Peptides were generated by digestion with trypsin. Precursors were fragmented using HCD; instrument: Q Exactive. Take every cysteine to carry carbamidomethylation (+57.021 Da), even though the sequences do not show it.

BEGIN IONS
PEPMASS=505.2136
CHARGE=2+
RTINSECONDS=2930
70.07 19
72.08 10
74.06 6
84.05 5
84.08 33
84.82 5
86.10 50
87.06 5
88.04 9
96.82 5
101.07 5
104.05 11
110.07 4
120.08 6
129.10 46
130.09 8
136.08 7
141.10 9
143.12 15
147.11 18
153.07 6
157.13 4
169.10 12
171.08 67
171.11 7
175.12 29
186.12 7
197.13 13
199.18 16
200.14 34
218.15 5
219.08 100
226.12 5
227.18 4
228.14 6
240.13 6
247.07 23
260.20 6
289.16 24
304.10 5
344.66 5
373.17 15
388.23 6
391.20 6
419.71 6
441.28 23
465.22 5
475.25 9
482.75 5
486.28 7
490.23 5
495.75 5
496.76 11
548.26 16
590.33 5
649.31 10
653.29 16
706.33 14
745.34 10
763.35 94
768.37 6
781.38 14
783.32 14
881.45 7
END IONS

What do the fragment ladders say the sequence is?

The 2+ precursor at m/z 505.2136 corresponds to a neutral mass of 1008.413 Da.

The y ions, taken from the C-terminus, build up from water plus a proton (19.018):
y1 175.12: +156.10 = R
y2 289.16: +114.04 = N
y3 388.23: +99.07 = V
y4 548.26: +160.03 = C(+57.02)
y5 649.31: +101.05 = T
y6 706.33: +57.02 = G
y7 763.35: +57.02 = G
MH+ exceeds the last y ion by 246.07, corresponding to possibly D + M (order not shown)

For the b series, read from the N-terminus and start from a proton (1.007):
b2 247.07: +246.06 = possibly D + M (order not shown)
b3 304.10: +57.03 = G

These steps get as far as <gap 246.06>GGTCVNR, leaving the gaps open.

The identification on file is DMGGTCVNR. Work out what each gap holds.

- DM: calculated 246.067, observed 246.06
Its calculated mass is 1008.412 Da, and the precursor gives 1008.413.

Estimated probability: 0.99
Marked peaks: {"175.12": "y1+ +R", "289.16": "y2+ +N", "388.23": "y3+ +V", "548.26": "y4+ +C", "649.31": "y5+ +T", "706.33": "y6+ +G", "763.35": "y7+ +G", "247.07": "b2+ +DM", "304.10": "b3+ +G", "344.66": "y6-H2O++", "745.34": "y7-H2O+", "373.17": "y7-H2O++", "88.04": "a1+", "219.08": "a2+", "72.08": "imm(V)", "74.06": "imm(T)", "87.06": "imm(N)", "104.05": "imm(M)"}